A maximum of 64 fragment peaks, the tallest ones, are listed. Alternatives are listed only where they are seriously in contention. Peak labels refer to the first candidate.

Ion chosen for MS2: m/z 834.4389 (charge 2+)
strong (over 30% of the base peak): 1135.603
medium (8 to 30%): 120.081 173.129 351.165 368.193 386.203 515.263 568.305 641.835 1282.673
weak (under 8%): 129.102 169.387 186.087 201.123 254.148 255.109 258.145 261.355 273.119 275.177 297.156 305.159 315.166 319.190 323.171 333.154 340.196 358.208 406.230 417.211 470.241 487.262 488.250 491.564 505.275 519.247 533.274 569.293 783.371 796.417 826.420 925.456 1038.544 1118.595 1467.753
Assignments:
406.230 y(4)+
569.293 y(5)+
796.417 y(7)+
925.456 y(8)+
1038.544 y(9)+
1135.603 y(10)+
568.305 y(10)++
1282.673 y(11)+
641.835 y(11)++
1467.753 y(14)+
201.123 b(2)+
258.145 b(3)+
315.166 b(4)+
386.203 b(5)+
533.274 b(6)+
129.102 y(1)-H2O+
1118.595 y(10)-NH3+
297.156 b(4)-H2O+
368.193 b(5)-H2O+
515.263 b(6)-H2O+
173.129 a(2)+
358.208 a(5)+
505.275 a(6)+
186.087 internal GGA
333.154 internal GGAF
120.081 immonium F
Likeliest peptide: SLGGAFPIENIYSATK [0.99]
Formula: C76H118N18O24
Monoisotopic mass: 1666.8566 Da
Explained intensity: 85%
Bonds covered: 10 of 15
Organism: Homo sapiens
Measured neutral mass: 1666.863 Da
Order taken from the database: S1-L2, N10-I11, S13-K16

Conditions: The sample derives from Homo sapiens. The fragments were produced by HCD.